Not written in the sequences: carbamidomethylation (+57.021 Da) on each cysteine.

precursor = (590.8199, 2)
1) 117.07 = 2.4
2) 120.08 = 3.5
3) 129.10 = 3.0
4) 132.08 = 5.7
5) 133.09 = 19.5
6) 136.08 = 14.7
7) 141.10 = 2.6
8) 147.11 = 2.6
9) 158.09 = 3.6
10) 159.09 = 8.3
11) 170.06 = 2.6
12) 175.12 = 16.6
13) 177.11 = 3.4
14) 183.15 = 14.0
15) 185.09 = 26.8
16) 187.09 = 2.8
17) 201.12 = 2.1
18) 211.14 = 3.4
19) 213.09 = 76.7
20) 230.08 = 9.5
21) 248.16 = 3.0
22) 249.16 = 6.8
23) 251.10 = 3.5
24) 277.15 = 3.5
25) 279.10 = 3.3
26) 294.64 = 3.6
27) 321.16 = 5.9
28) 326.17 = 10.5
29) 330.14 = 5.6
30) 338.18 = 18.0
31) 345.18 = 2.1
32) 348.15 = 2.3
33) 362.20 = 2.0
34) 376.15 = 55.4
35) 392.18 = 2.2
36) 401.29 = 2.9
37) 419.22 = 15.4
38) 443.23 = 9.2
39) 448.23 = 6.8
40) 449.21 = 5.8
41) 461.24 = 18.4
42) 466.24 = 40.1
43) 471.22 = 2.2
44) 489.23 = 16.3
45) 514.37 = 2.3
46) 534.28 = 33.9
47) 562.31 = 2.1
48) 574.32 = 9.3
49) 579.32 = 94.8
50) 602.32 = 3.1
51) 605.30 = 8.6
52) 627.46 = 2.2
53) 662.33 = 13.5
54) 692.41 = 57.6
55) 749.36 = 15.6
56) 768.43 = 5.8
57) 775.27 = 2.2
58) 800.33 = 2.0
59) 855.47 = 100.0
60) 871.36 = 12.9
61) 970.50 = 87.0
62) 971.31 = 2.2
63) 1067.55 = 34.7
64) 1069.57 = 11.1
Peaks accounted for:
- y1 +R, 175.12
- y2 +Y, 338.18
- y3 +Q, 466.24
- y4 +L, 579.32
- y5 +L, 692.41
- y6 +Y, 855.47
- y7 +D, 970.50
- y8 +P, 1067.55
- y8^2+, 534.28
- b2 +IP, 211.14
- b3 +D, 326.17
- b4 +Y, 489.23
- b5 +L, 602.32
- y1-NH3, 158.09
- y2-NH3, 321.16
- y3-H2O, 448.23
- y3-NH3, 449.21
- b4-H2O, 471.22
- a2, 183.15
- a4, 461.24
- a5, 574.32
- internal-PD-CO, 185.09
- internal-PD, 213.09
- internal-YL-CO, 249.16
- internal-DY-CO, 251.10
- internal-YL, 277.15
- internal-DY, 279.10
- internal-PDY, 376.15
- internal-DYL, 392.18
- Y immonium, 136.08
Plausible peptides:
1) IPDYLLQYR (confident, 99%)
Monoisotopic mass: 1179.6288 Da | Precursor mass error: -3.0 ppm | Explained intensity: 80% | Backbone bonds with an ion: 8 of 8 | From protein: RNA polymerase II elongation factor ELL3 (ELL3, Q9HB65) | Organism: Homo sapiens | Order taken from the database: none

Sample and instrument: The biological material was derived from Homo sapiens. Fragmentation was carried out by HCD.